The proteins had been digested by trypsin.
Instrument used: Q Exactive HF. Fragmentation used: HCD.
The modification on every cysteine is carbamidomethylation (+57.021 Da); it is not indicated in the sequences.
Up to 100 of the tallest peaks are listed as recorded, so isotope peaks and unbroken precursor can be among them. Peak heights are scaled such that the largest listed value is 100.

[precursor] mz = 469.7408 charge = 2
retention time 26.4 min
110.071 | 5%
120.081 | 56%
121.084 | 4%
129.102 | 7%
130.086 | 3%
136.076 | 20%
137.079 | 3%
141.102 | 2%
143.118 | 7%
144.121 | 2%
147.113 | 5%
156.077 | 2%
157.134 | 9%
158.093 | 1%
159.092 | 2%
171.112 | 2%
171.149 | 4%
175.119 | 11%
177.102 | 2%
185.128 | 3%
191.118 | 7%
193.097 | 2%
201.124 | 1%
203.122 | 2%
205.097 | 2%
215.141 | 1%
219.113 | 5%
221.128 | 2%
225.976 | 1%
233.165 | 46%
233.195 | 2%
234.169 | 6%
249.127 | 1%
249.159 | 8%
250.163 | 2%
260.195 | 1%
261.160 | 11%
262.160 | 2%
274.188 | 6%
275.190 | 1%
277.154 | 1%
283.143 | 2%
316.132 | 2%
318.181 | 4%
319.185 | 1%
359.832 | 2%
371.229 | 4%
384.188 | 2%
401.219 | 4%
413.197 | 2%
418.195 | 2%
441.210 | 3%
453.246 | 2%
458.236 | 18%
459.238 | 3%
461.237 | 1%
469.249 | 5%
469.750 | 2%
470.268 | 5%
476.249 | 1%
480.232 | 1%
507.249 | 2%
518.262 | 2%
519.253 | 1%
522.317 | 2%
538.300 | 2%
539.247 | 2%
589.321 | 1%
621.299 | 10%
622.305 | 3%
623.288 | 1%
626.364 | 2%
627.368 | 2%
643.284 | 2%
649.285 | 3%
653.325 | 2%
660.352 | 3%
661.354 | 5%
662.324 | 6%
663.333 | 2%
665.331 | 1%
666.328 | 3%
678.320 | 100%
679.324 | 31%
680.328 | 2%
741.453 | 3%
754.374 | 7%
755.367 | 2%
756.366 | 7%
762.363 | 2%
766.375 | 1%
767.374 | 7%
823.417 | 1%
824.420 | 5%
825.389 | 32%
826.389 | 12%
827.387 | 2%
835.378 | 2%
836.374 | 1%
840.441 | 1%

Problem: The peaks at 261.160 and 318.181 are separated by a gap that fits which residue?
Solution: It works out to 57.021, which fits glycine (G) (residue mass 57.021).

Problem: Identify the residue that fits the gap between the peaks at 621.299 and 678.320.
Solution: The interval measures 57.021 and matches glycine (G), residue mass 57.021.

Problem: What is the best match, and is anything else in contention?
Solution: LFGYGPER
How sure: almost certain, 99%
Alternative assignments: none

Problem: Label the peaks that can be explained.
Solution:
m/z 678.320: y6+
m/z 120.081: imm(F)
m/z 233.165: a2+
m/z 825.389: y7+
m/z 679.324: y6+ isotope
m/z 136.076: imm(Y)
m/z 458.236: y4+
m/z 826.389: y7+ isotope
m/z 261.160: b2+
m/z 175.119: y1+
m/z 621.299: y5+
m/z 234.169: a2+ isotope
m/z 318.181: b3+
m/z 121.084: imm(F) isotope
m/z 137.079: imm(Y) isotope
m/z 622.305: y5+ isotope
m/z 441.210: y4-NH3+
m/z 459.238: y4+ isotope
m/z 680.328: y6+ 2nd isotope
m/z 205.097: int(FG)
m/z 262.160: b2+ isotope
m/z 384.188: y3-NH3+
m/z 413.197: y7++
m/z 177.102: int(FG-CO)
m/z 827.387: y7+ 2nd isotope
m/z 319.185: b3+ isotope
m/z 158.093: y1-NH3+

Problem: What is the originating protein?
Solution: Peptidase M20 domain containing 1, tandem duplicate 1 (pm20d1.2, A0A8D3BVX3), residues 305 to 312 (not unique: other genes encoding it, 1).